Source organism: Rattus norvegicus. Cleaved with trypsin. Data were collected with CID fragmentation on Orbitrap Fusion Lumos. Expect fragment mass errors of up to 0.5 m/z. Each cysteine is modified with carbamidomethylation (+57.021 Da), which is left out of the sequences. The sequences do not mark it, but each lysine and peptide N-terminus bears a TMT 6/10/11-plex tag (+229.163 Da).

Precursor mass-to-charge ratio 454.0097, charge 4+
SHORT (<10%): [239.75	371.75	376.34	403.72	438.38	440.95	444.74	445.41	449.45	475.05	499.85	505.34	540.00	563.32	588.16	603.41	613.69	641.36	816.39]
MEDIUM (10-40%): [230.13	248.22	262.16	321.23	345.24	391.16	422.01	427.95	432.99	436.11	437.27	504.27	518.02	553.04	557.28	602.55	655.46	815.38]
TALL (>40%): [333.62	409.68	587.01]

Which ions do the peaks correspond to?
y2 +SR at 262.16 | y3 +E at 391.16 | y4 +L at 504.27 | y5 +H at 641.36 | y5++ at 321.23 | y6++ +K at 499.85 | y6+++ at 333.62 | y7++ +D at 557.28 | y8++ +L at 613.69 | y8+++ at 409.68 | b1 +D at 345.24 | b5 at 815.38 | b6++ +K at 587.01 | b7++ +H at 655.46 | b7+++ at 437.27 | b8+++ +L at 475.05 | b9+++ +E at 518.02 | y4 iso1 at 505.34 | b5 iso1 at 816.39

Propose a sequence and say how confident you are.
DLELDKHLESR
Conf.: high, 99%

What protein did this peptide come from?
Protein phosphatase 1B (Ppm1b, P35815), residues 309 to 319.

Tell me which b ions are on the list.
b1, b5, b6, b7, b8 and b9.

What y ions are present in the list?
y2, y3, y4, y5, y6, y7 and y8.

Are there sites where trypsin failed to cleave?
1, located after K6.